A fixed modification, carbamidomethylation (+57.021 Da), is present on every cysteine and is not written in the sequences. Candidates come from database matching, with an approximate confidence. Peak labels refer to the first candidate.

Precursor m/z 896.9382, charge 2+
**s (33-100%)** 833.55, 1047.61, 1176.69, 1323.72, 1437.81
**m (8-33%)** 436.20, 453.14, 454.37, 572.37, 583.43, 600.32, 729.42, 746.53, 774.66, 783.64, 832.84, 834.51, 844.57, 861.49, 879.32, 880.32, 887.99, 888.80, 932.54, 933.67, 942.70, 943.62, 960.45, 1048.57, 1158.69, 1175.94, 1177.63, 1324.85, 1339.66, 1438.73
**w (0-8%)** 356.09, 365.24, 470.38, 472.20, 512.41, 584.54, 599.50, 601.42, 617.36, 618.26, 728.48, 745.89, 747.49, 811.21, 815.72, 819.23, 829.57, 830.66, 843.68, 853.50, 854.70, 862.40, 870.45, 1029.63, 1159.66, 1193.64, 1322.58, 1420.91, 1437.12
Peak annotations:
y4	454.37
y5 +E	583.43
y7 +SY	833.55
y8 +V	932.54
y9 +D	1047.61
y10 +E	1176.69
y11 +F	1323.72
y12 +N	1437.81
y13^2 +Q	783.64
y14^2 +A	819.23
b5	470.38
b6 +F	617.36
b8 +ED	861.49
b9 +V	960.45
b12 +SYE	1339.66
y10-H2O	1158.69
y12-NH3	1420.91
y13-H2O^2	774.66
b6-H2O	599.50
b6-NH3	600.32
b7-NH3	729.42
b9-NH3	943.62
b11-NH3	1193.64
b12-NH3	1322.58
y6 or b7	746.53
precursor-H2O^2	887.99
y5 iso1	584.54
b6-NH3 iso1	601.42
y7 iso1	834.51
b8 iso1	862.40
y8 iso1	933.67
y9 iso1	1048.57
y10 iso1	1177.63
y11 iso1	1324.85
y12 iso1	1438.73
Peptide: VGAQNFEDVSYESTLK(+6.02) (0.99)
Modified residues: a heavy SILAC label on K16; Precursor mass error: -0.2 ppm; Explained intensity: 74%; Backbone bonds with an ion: 10 of 15; Species: Mus musculus; Residues the ladder does not order: V1-G2, S10-Y11, S13-K16

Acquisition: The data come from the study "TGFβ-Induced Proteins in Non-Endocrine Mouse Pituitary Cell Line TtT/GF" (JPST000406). The material is from Mus musculus. Sample details: strain: TtT/GF; material: cultured cells; silac mix: vehicle (light) and TGFβ (heavy); fraction: fraction 2. Proteins were subjected to digestion with trypsin. For these measurements the instrument was LTQ Orbitrap. Expect fragment mass errors of up to 0.5 m/z.